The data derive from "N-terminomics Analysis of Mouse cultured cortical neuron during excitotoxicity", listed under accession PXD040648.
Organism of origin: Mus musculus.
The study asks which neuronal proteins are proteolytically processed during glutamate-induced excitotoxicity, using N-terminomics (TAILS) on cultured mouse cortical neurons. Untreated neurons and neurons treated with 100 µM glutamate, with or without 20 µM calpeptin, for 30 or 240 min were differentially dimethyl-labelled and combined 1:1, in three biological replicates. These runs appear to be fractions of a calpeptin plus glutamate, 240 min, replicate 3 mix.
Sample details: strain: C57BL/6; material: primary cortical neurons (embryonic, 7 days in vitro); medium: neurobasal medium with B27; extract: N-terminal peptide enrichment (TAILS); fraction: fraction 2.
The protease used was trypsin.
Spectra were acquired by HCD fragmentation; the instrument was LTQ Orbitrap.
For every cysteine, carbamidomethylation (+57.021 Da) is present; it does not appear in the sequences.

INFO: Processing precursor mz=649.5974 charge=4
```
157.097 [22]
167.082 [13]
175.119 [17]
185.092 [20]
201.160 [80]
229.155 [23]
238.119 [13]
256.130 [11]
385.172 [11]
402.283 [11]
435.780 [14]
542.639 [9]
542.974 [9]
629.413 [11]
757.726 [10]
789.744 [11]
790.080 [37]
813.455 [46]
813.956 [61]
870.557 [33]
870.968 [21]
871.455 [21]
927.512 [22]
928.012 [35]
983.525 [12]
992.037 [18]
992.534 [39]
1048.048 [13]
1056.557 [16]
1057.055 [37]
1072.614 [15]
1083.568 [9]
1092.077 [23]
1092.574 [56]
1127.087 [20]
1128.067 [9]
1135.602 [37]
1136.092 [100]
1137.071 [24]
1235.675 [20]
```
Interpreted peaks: y1 +R 175.12; y3 +AK[Dimethyl] 402.28; y5 +NL 629.41; y7 +LQ 870.56; y7(2+) 435.78; y9 +SD 1072.61; y10 +Y 1235.68; y13(2+) +SFK[Dimethyl] 813.46; y13(3+) 542.64; y14(2+) +D 870.97; y15(2+) +L 927.51; y16(2+) +E 992.04; y17(2+) +E 1056.56; y18(2+) +A 1092.08; y20(3+) +PS 789.74; b2 +[Dimethyl]-TV 229.16; y16-NH3(2+) 983.53; y17-NH3(2+) 1048.05; y18-NH3(2+) 1083.57; a2 201.16; PS-CO internal 157.10; PS-H2O internal 167.08; PS internal 185.09; PSA-H2O internal 238.12; PSA internal 256.13; PSAE internal 385.17; y13(3+) isotope 542.97; y13(2+) isotope 813.96; y15(2+) isotope 928.01; y16(2+) isotope 992.53; y17(2+) isotope 1057.06; y18(2+) isotope 1092.57
Top candidate: [Dimethyl]-TVPSAEELDSFK[Dimethyl]YSDLQNLAK[Dimethyl]R
Match confidence: very likely, 90%
Modified residues: dimethylation on the N-terminus, dimethylation on K12 and dimethylation on K21
Monoisotopic mass: 2594.3592 Da
Precursor error: +0.5 ppm
Intensity explained: 74%
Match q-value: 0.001
From protein: Nucleolar and spindle-associated protein 1 (Nusap1, Q9ERH4)
Neutral mass: 2594.360 Da